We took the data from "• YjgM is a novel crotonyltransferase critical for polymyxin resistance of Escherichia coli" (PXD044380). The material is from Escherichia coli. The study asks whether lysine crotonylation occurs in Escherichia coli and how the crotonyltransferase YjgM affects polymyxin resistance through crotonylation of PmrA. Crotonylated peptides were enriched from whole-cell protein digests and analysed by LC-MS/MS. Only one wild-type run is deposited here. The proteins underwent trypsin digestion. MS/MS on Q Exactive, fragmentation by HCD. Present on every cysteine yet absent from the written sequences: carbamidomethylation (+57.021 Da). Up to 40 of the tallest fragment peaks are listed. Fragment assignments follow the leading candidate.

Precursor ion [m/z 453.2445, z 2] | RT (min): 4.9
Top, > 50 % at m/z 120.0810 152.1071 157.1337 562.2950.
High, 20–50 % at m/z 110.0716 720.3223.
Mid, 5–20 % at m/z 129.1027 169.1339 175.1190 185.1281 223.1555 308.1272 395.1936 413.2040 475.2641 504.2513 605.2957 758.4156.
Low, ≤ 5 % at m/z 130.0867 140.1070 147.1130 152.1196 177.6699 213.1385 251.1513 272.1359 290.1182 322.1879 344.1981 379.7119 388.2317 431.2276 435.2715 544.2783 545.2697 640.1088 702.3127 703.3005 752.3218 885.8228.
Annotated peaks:
120.0810  imm. F
175.1190  y1
272.1359  y2-17
344.1981  b2
379.7119  y6(2+)
388.2317  y3
431.2276  b3
475.2641  y4
544.2783  y5-18
545.2697  y5-17
562.2950  y5
758.4156  y6
Hits:
  FK[Crotonyl]SSVNR (99%)
Chemical formula: C40H64N12O12 | Monoisotopic mass: 904.4767 Da | Mass error: -2.4 ppm | Matched intensity: 34% | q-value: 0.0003 | Observed mass: 904.474 Da